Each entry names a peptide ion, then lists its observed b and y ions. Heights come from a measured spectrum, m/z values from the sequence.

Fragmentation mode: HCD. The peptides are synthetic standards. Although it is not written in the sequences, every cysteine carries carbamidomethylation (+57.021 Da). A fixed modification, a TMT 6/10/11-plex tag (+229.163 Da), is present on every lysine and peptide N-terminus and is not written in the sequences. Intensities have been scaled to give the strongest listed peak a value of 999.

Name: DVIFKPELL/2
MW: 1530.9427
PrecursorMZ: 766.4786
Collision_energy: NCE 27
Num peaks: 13
345.197 280 b1
444.266 320 b2
471.281 210 y4
531.342 999 b5++
557.350 390 b3
644.389 889 b7++
700.931 919 b8++
704.418 200 b4
828.539 180 y5
975.608 310 y6
1061.676 140 b5
1088.692 180 y7
1187.760 170 y8

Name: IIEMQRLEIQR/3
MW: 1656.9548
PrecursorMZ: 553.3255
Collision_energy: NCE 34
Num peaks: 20
175.119 569 y1
303.178 70 y2
329.698 20 y5++
343.254 200 b1
407.748 40 y6++
416.262 310 y3
456.338 210 b2
471.778 30 y7++
500.794 320 b6++
537.298 999 y8++
545.304 270 y4
557.336 60 b7++
585.381 769 b3
601.819 40 y9++
621.858 819 b8++
658.388 529 y5
678.400 390 b9++
716.421 170 b4
742.429 599 b10++
844.480 50 b5

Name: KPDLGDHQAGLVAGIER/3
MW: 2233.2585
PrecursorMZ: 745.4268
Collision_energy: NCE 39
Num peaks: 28
175.119 360 y1
294.218 100 b1++
304.162 80 y2
400.258 709 b3++
417.246 20 y3
456.800 40 b4++
474.267 110 y4
485.310 50 b5++
542.824 999 b6++
545.304 160 y5
575.820 30 y11++
587.428 370 b1
611.353 300 b7++
644.373 190 y6
675.383 170 b8++
710.901 50 b9++
718.386 40 y14++
739.412 110 b10++
757.457 70 y7
799.508 240 b3
814.478 350 y8
824.426 30 y16++
885.515 470 y9
1013.574 220 y10
1030.581 30 b16++
1084.640 130 b6
1150.633 170 y11
1435.765 40 y14

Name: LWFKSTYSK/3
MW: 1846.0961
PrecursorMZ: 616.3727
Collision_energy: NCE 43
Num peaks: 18
343.254 999 b1
376.276 350 y1
463.308 440 y2
517.334 140 b4++
529.334 410 b2
560.850 80 b5++
586.358 140 y6++
611.373 100 b6++
626.371 270 y3
659.892 180 y7++
676.402 200 b3
692.905 60 b7++
727.419 210 y4
736.421 30 b8++
752.932 260 y8++
814.451 420 y5
1033.660 20 b4
1171.709 20 y6

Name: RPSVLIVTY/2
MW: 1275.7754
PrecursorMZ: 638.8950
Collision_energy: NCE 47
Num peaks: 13
182.081 450 y1
283.129 220 y2
335.216 370 b4++
386.271 430 b1
391.758 869 b5++
448.300 170 b6++
483.324 20 b2
497.834 10 b7++
570.356 120 b3
669.424 629 b4
782.509 999 b5
895.593 230 b6
994.661 10 b7

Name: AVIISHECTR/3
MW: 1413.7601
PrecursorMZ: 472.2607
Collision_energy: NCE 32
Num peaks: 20
175.119 270 y1
276.167 80 y2
301.207 70 b1
351.653 430 y5++
395.169 230 y6++
400.276 549 b2
425.771 40 b6++
436.197 240 y3
451.711 50 y7++
490.292 70 b7++
513.360 999 b3
565.240 619 y4
570.308 20 b8++
620.831 20 b9++
626.444 290 b4
702.299 320 y5
713.476 340 b5
789.331 529 y6
902.415 90 y7
1015.499 20 y8

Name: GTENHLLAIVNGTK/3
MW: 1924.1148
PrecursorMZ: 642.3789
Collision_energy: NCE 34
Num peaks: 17
376.276 80 y1
384.696 999 b5++
441.238 649 b6++
477.323 50 y2
497.780 490 b7++
517.282 20 b3
533.298 709 b8++
589.840 70 b9++
631.325 130 b4
639.374 20 b10++
648.388 210 y4
747.456 170 y5
768.384 60 b5
860.540 60 y6
881.468 10 b6
931.577 70 y7
1044.661 50 y8

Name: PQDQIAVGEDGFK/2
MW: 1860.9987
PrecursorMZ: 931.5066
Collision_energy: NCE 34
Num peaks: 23
327.223 10 b1
376.276 370 y1
455.282 160 b2
523.344 80 y2
570.308 979 b3
580.366 999 y3
695.393 150 y4
698.367 410 b4
811.451 320 b5
824.435 60 y5
881.457 390 y6
882.488 450 b6
980.525 160 y7
981.557 290 b7
1038.578 40 b8
1051.562 240 y8
1164.646 80 y9
1167.621 50 b9
1282.648 210 b10
1292.705 120 y10
1339.669 20 b11
1407.732 30 y11
1486.738 20 b12

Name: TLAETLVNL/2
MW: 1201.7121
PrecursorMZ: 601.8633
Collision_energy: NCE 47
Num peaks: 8
132.102 60 y1
246.145 80 y2
331.218 420 b1
444.302 539 b2
515.339 629 b3
644.382 999 b4
745.429 519 b5
858.513 50 b6

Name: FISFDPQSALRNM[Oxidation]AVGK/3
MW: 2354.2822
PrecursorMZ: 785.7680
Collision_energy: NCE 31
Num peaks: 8
377.239 143 b1
433.297 48 y2
490.323 95 b2
750.438 95 y5
758.927 999 y12++
839.450 951 b5
933.491 48 y15++
990.033 48 y16++

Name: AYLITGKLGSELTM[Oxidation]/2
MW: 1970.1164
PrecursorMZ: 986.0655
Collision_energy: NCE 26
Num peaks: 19
166.053 60 y1
267.101 220 y2
301.207 350 b1
380.185 70 y3
464.271 300 b2
577.355 460 b3
603.387 150 b7++
653.281 120 y6
659.929 210 b8++
688.439 140 b9++
690.439 470 b4
731.955 140 b10++
766.365 120 y7
791.486 260 b5
796.477 579 b11++
853.019 819 b12++
903.542 999 b13++
1180.645 130 y9
1281.692 190 y10

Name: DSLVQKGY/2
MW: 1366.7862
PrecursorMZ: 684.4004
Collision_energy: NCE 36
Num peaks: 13
182.081 60 y1
345.197 689 b1
432.229 599 b2
545.313 999 b3
565.353 340 b6++
593.863 160 b7++
596.361 509 y3
644.382 879 b4
724.419 609 y4
772.440 619 b5
823.488 420 y5
936.572 180 y6
1023.604 480 y7

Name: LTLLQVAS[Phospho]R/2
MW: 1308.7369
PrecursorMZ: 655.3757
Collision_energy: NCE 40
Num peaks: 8
175.119 340 y1
343.254 769 b1
444.302 480 b2
557.386 999 b3
670.470 879 b4
798.529 949 b5
897.597 300 b6
968.634 60 b7